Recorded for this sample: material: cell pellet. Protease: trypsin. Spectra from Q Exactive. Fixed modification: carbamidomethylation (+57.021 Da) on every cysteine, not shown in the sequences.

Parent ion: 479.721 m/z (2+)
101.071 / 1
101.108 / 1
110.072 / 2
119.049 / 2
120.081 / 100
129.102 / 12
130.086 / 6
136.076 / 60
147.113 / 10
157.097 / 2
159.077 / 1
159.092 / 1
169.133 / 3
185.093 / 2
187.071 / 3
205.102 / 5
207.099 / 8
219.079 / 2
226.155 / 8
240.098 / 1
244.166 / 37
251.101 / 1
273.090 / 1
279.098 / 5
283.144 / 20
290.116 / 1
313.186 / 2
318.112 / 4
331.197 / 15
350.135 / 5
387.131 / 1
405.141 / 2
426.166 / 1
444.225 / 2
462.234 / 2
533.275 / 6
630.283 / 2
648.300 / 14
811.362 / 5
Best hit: FYDAMSPK
Confidence in the match: 99%
Modifications: none
Chemical formula: C44H63N9O13S
Theoretical neutral mass: 957.4266 Da
Explained intensity: 93%
Bonds covered: 7 of 7
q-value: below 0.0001
Source protein: protein-glutamate O-methyltransferase (cheR, A0A0B7GS86)
Protein positions: 230-237
Measured neutral mass: 957.427 Da
Residues the ladder does not order: none
Ion assignments: y1 +K 147.113, y2 +P 244.166, y3 +S 331.197, y4 +M 462.234, y5 +A 533.275, y6 +D 648.300, y7 +Y 811.362, b3 +FYD 426.166, y1-H2O 129.102, y1-NH3 130.086, y2-H2O 226.155, y3-H2O 313.186, y4-H2O 444.225, y6-H2O 630.283, a2 283.144, internal SP-CO 157.097, internal DA-CO 159.077, internal SP 185.093, internal DA 187.071, internal MS 219.079, internal YD-CO 251.101, internal YD 279.098, internal AMS 290.116, internal DAM 318.112, internal YDA 350.135, internal DAMS 405.141, imm. K 101.108, imm. F 120.081, imm. Y 136.076